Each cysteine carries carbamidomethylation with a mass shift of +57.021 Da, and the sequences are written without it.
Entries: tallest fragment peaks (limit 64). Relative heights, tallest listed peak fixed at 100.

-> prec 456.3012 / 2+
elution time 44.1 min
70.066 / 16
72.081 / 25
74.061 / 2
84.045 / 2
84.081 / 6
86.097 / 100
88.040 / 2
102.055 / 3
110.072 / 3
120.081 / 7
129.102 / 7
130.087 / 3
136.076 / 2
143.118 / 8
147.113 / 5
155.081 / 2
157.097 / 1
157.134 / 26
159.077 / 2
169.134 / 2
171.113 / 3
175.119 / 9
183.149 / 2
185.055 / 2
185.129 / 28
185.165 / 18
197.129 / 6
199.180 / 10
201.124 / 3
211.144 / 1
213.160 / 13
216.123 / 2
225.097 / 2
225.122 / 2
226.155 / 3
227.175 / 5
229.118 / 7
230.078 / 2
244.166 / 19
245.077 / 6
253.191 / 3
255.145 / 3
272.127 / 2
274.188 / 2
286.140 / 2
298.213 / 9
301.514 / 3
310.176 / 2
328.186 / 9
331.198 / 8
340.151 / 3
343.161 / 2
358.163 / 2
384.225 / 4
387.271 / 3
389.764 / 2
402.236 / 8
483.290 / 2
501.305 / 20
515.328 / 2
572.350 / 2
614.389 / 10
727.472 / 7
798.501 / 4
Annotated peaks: y1 +K at 147.113, y2 +P at 244.166, y7 at 727.472, y8 +A at 798.501, b2 +LA at 185.129, y1-H2O at 129.102, y1-NH3 at 130.087, y2-H2O at 226.155, y3-NH3 at 328.186, a2 at 157.134, int. AV-CO at 143.118, int. AV at 171.113, int. VL-CO at 185.165, int. VL at 213.160, imm P at 70.066, imm V at 72.081, imm T at 74.061, imm K-NH3 at 84.081, imm L/I at 86.097
Putative peptide: LAVLGLTPK (75%); or LALVGLTPK (25%)
The order of two neighbouring residues is in doubt.

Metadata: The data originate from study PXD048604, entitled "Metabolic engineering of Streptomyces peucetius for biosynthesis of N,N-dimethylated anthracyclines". Sample source (organism): Streptomyces peucetius subsp. caesius. Proteolysis: trypsin. Fragmentation by HCD; spectra measured on Q Exactive HF.